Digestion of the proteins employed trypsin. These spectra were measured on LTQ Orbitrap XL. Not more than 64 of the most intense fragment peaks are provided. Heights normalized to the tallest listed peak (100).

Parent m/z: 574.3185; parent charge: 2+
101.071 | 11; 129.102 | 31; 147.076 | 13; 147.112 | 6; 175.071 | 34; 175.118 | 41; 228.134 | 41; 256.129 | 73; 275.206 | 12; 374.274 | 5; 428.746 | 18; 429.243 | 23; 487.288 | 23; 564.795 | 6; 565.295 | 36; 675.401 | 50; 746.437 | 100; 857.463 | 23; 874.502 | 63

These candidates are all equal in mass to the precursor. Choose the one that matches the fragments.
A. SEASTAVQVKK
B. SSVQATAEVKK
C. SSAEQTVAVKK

The answer is B. Matched b and y ions per candidate: 3 for A, 8 for B and 5 for C.

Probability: 99%
Fragment matches: 101.071: Imm-Q; 129.102: y1-H2O; 147.076: a2; 147.112: y1; 175.071: b2; 228.134: internal VQ; 256.129: b3-H2O; 275.206: y2; 374.274: y3; 428.746: y8-H2O 2+; 429.243: y8-NH3 2+; 487.288: y9 2+; 675.401: y6; 746.437: y7; 857.463: y8-NH3; 874.502: y8